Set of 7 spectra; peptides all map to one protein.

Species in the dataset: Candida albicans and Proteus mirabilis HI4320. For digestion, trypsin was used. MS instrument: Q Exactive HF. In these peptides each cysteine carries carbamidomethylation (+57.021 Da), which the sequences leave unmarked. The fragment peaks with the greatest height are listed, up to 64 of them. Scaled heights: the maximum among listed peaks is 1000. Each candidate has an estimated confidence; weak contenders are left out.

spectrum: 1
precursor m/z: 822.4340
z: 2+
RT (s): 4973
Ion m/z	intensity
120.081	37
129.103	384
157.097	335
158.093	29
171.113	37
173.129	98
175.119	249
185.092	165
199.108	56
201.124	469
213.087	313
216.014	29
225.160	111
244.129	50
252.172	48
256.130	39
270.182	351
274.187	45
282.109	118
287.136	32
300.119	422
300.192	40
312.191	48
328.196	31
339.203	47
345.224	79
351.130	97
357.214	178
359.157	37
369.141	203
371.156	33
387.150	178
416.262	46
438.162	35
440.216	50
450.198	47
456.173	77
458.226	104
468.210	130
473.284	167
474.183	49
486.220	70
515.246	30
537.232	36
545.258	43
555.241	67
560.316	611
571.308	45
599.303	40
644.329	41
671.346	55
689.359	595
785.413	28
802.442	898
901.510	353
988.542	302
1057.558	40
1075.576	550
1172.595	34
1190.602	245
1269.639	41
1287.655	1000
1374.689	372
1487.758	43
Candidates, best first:
1. GVISPDSSVLESGAAVR, probability 0.99
Matched peaks: a2 at 129.103, b2 at 157.097, y1-NH3 at 158.093, AV internal at 171.113, IS-CO internal at 173.129, y1 at 175.119, SP internal at 185.092, IS internal at 201.124, PD internal at 213.087, b3-H2O at 252.172, b3 at 270.182, y2 at 274.187, SPD-H2O internal at 282.109, SGAA internal at 287.136, SPD internal at 300.119, VIS internal at 300.192, y3-NH3 at 328.196, b4-H2O at 339.203, y3 at 345.224, b4 at 357.214, SPDS internal at 387.150, y4 at 416.262, y5 at 473.284, PDSSV internal at 486.220, y6 at 560.316, PDSSVL internal at 599.303, y13^2+ at 644.329, y7-H2O at 671.346, y7 at 689.359, y8-NH3 at 785.413, y8 at 802.442, y9 at 901.510, y10 at 988.542, y11-H2O at 1057.558, y11 at 1075.576, y12-H2O at 1172.595, y12 at 1190.602, y13-H2O at 1269.639, y13 at 1287.655, y14 at 1374.689

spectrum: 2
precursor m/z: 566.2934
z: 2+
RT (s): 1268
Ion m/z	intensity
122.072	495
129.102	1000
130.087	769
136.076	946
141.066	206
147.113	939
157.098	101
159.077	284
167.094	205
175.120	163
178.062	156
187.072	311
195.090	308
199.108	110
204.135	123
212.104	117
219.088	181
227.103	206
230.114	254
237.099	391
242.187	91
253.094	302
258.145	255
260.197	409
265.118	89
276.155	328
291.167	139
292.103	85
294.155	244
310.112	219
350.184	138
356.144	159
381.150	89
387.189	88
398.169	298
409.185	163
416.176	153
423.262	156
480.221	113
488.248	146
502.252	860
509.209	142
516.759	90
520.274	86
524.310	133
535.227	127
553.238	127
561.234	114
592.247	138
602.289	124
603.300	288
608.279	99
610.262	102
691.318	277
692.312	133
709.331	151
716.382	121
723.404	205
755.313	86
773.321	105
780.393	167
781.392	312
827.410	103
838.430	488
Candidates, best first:
1. VGHDAQTYLK, probability 0.99
Matched peaks: a2 at 129.102, y1-NH3 at 130.087, Y immonium at 136.076, y1 at 147.113, b2 at 157.098, GH-CO internal at 167.094, GH internal at 195.090, QT-H2O internal at 212.104, QT internal at 230.114, y2-H2O at 242.187, HD internal at 253.094, y2 at 260.197, TY internal at 265.118, b3 at 294.155, GHD internal at 310.112, GHDA internal at 381.150, b4 at 409.185, y3 at 423.262, b5 at 480.221, y8^2+ at 488.248, y9^2+ at 516.759, y4 at 524.310, b6 at 608.279, b7-H2O at 691.318, b7 at 709.331, y6 at 723.404, y7 at 838.430
Further peaks fit a co-eluting peptide: GETQLTPEEK (2+), giving b2 at 187.072, y2 at 276.155, b4 at 416.176, y4 at 502.252, y5 at 603.300, y6 at 716.382

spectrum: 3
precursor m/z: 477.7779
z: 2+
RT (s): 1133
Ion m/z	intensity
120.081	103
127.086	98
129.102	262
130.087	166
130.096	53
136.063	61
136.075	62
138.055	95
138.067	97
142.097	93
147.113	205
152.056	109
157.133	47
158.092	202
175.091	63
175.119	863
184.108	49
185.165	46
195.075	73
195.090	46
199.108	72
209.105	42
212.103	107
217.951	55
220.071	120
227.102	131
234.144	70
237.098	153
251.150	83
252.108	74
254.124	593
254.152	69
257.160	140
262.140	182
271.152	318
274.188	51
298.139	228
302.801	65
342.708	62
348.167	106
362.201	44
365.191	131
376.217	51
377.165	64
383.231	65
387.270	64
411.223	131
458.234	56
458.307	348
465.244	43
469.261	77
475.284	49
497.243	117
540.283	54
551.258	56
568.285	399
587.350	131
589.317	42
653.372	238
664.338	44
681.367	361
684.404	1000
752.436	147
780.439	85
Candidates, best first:
1. NRPEAIVR, probability 0.99
Matched peaks: y1-NH3 at 158.092, y1 at 175.119, PE-CO internal at 199.108, PE internal at 227.102, b2-NH3 at 254.124, y2-NH3 at 257.160, b2 at 271.152, y2 at 274.188, PEA internal at 298.139, y6^2+ at 342.708, y3 at 387.270, PEAI internal at 411.223, y4 at 458.307, parent-NH3^2+ at 469.261, b4 at 497.243, b5-NH3 at 551.258, b5 at 568.285, y5 at 587.350, a6 at 653.372, b6-NH3 at 664.338, b6 at 681.367, y6 at 684.404, b7 at 780.439

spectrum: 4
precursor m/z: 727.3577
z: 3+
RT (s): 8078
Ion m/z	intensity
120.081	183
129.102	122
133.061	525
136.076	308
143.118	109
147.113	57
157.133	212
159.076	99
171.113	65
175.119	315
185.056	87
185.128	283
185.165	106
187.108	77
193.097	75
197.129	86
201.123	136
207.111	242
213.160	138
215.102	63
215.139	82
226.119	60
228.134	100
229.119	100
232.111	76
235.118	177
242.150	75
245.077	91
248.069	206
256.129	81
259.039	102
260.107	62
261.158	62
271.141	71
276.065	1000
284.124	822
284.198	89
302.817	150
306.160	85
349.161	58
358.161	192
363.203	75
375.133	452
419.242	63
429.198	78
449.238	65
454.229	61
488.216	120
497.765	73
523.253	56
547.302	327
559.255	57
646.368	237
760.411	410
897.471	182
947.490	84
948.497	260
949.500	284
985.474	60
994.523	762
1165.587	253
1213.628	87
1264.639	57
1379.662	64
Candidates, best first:
1. DCVLALEDVGNPHNVGAIMR, probability 0.99
Matched peaks: LA-CO internal at 157.133, y1 at 175.119, LA internal at 185.128, VL-CO internal at 185.165, DV-CO internal at 187.108, VL internal at 213.160, DV internal at 215.102, VGA internal at 228.134, CV-CO internal at 232.111, PH internal at 235.118, GAI internal at 242.150, ED internal at 245.077, a2 at 248.069, CV internal at 260.107, VGN internal at 271.141, b2 at 276.065, VLA internal at 284.198, y2 at 306.160, NPH internal at 349.161, LED internal at 358.161, b3 at 375.133, y3 at 419.242, ALED internal at 429.198, y8^2+ at 449.238, b4 at 488.216, y9^2+ at 497.765, y5 at 547.302, b5 at 559.255, y6 at 646.368, y7 at 760.411, y8 at 897.471, y9 at 994.523, y11 at 1165.587

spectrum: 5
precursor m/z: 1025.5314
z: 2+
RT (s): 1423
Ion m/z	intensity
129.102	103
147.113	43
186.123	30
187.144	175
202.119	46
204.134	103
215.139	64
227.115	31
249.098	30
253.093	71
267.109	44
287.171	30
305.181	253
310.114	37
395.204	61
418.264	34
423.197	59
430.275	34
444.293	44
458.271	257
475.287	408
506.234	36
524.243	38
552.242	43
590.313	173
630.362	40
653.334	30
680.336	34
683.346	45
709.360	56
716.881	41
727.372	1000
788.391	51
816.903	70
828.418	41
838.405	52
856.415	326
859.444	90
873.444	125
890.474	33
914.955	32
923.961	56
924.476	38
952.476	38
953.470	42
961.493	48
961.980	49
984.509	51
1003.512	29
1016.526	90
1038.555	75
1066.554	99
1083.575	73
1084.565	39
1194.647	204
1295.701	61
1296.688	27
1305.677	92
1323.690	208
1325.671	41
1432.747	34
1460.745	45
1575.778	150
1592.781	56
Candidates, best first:
1. TISRPGDEPLKEHDGITGK, probability 0.99
Matched peaks: y1-H2O at 129.102, y1 at 147.113, y2-H2O at 186.123, a2 at 187.144, y2 at 204.134, b2 at 215.139, EH-H2O internal at 249.098, HD internal at 253.093, EH internal at 267.109, y3-H2O at 287.171, y3 at 305.181, HDG internal at 310.114, KEH internal at 395.204, y4 at 418.264, HDGI internal at 423.197, a4 at 430.275, b4 at 458.271, y5 at 475.287, y6 at 590.313, b7-H2O at 709.360, b7 at 727.372, b14^2+ at 788.391, b15^2+ at 816.903, a8 at 828.418, b8-H2O at 838.405, b8 at 856.415, b16^2+ at 873.444, b17-H2O^2+ at 914.955, b17^2+ at 923.961, b18^2+ at 952.476, b9 at 953.470, y9 at 984.509, parent-H2O^2+ at 1016.526, a10 at 1038.555, b10 at 1066.554, b11 at 1194.647, a12 at 1295.701, b12-H2O at 1305.677, b12 at 1323.690, a13 at 1432.747, b13 at 1460.745, b14 at 1575.778, y15 at 1592.781

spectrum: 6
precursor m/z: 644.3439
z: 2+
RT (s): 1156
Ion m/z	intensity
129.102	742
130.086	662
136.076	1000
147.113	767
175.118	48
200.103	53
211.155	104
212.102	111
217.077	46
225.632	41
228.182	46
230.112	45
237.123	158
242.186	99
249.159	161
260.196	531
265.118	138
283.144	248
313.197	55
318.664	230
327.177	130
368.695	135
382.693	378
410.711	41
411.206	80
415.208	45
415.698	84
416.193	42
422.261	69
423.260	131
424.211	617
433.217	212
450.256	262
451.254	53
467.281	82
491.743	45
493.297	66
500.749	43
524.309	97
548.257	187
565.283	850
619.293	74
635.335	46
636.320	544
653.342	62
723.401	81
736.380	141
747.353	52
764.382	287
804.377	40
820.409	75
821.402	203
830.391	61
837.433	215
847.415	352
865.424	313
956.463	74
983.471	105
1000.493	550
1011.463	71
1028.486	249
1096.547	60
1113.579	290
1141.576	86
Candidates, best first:
1. RVGHDAQTYLK, probability 0.99
Matched peaks: y1-H2O at 129.102, y1-NH3 at 130.086, Y immonium at 136.076, y1 at 147.113, AQ internal at 200.103, QT-H2O internal at 212.102, a2 at 228.182, QT internal at 230.112, TY-CO internal at 237.123, y2-H2O at 242.186, y2 at 260.196, TY internal at 265.118, b5^2+ at 283.144, b3 at 313.197, b6^2+ at 318.664, b7^2+ at 382.693, y7-H2O^2+ at 410.711, y7-NH3^2+ at 411.206, a4 at 422.261, y3 at 423.260, b8-H2O^2+ at 424.211, b8^2+ at 433.217, b4 at 450.256, y4 at 524.309, b5-NH3 at 548.257, b5 at 565.283, b6-NH3 at 619.293, parent-H2O^2+ at 635.335, b6 at 636.320, y6 at 723.401, a7 at 736.380, b7-NH3 at 747.353, b7 at 764.382, y7-NH3 at 821.402, a8 at 837.433, b8-H2O at 847.415, b8 at 865.424, a9 at 1000.493, b9-NH3 at 1011.463, b9 at 1028.486, a10 at 1113.579, b10 at 1141.576

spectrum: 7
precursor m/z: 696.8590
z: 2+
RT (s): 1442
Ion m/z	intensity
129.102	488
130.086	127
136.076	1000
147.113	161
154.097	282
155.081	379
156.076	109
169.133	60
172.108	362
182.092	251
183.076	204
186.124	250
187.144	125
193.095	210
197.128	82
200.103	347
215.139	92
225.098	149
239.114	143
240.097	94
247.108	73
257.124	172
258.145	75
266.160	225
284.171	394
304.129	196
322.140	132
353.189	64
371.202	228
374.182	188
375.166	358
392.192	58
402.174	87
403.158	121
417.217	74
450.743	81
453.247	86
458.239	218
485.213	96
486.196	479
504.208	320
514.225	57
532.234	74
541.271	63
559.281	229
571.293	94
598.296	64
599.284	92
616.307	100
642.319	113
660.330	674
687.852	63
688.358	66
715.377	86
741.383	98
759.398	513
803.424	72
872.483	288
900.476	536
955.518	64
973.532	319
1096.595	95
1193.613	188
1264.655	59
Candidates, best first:
1. QAGYTLVTTSSHK, probability 0.99
Matched peaks: y1-H2O at 129.102, y1-NH3 at 130.086, Y immonium at 136.076, y1 at 147.113, a2 at 172.108, b2-H2O at 182.092, b2-NH3 at 183.076, TL-CO internal at 187.144, TL-H2O internal at 197.128, b2 at 200.103, TL internal at 215.139, SH internal at 225.098, b3-H2O at 239.114, b3-NH3 at 240.097, b3 at 257.124, y2-H2O at 266.160, y2 at 284.171, GYT-H2O internal at 304.129, GYT internal at 322.140, y3-H2O at 353.189, y3 at 371.202, b4-H2O at 402.174, b4-NH3 at 403.158, y4 at 458.239, b5-NH3 at 504.208, y5-H2O at 541.271, y5 at 559.281, b6-H2O at 616.307, y6-H2O at 642.319, y6 at 660.330, parent-H2O^2+ at 687.852, parent-H2O^2+ M+1 at 688.358, b7-H2O at 715.377, y7-H2O at 741.383, y7 at 759.398, y8 at 872.483, y9-H2O at 955.518, y9 at 973.532, y11 at 1193.613, y12 at 1264.655

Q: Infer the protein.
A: tRNA/rRNA methyltransferase (PMI0401, B4EUY2, Proteus mirabilis).

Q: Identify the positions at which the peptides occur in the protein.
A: TISRPGDEPLKEHDGITGK (95-113), NRPEAIVR (143-150), RVGHDAQTYLK (202-212), VGHDAQTYLK (203-212), DCVLALEDVGNPHNVGAIMR (218-237), GVISPDSSVLESGAAVR (246-262), QAGYTLVTTSSHK (288-300).

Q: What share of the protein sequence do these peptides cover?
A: The coverage comes to 88 of 367 residues, or 24%.